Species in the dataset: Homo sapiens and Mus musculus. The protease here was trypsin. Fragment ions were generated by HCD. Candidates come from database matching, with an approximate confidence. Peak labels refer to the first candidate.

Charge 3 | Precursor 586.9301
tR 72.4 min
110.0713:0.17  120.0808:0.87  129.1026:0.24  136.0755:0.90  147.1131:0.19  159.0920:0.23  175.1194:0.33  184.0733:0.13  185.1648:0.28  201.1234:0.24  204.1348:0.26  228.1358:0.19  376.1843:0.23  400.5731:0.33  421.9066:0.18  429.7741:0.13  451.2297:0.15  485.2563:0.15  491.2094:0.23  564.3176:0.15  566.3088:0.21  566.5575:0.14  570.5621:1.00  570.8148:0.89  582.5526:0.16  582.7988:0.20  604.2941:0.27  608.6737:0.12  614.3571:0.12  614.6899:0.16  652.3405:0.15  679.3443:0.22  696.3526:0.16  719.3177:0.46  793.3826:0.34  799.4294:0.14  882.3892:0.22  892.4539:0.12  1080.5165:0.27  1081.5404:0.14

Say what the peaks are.
147.1131 is y1+ | 204.1348 is y2+ | 376.1843 is y4+ | 491.2094 is y5+ | 604.2941 is y6+ | 719.3177 is y7+ | 882.3892 is y8+ | 228.1358 is b2+ | 485.2563 is b4+ | 129.1026 is y1-H2O+ | 120.0808 is imm(F) | 136.0755 is imm(Y) | 159.0920 is imm(W)

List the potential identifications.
{"LNWAFNMYDLDGDGK": "firm, 99%"}

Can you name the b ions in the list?
b2 and b4.

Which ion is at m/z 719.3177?
The ion y7+ gives the peak at m/z 719.3177; it corresponds to the last 7 residues (DLDGDGK), charge 1+.